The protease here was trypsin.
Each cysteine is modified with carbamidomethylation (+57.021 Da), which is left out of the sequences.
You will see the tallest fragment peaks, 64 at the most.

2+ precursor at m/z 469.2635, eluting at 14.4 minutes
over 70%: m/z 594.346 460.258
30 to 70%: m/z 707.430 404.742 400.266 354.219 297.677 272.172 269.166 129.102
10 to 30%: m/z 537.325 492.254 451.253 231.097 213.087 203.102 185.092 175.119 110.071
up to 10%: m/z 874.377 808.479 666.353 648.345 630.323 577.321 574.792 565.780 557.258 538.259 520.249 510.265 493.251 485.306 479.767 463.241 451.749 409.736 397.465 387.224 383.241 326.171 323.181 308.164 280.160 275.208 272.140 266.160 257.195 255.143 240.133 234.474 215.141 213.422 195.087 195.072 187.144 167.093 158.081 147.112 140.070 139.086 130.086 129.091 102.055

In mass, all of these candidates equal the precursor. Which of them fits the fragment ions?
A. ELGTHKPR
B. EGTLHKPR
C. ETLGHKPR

C
A count of matched b and y ions gives 9 for A, 9 for B and 14 for C.

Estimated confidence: 0.99
Interpreted peaks:
ion	m/z
a1	102.055
H immonium	110.071
internal-GH-CO	167.093
y1	175.119
internal-TL-CO	187.144
internal-GH	195.087
a2	203.102
b2-H2O	213.087
internal-TL	215.141
b2	231.097
y2-NH3	255.143
internal-HK	266.160
y4^2	269.166
y2	272.172
y5^2	297.677
internal-GHK	323.181
b3-H2O	326.171
y6^2	354.219
y3-NH3	383.241
y3	400.266
y7^2	404.742
precursor-H2O^2	460.258
a5	510.265
b5-H2O	520.249
y4	537.325
b5	538.259
y5-NH3	577.321
y5	594.346
b6-H2O	648.345
b6	666.353
y6	707.430
y7	808.479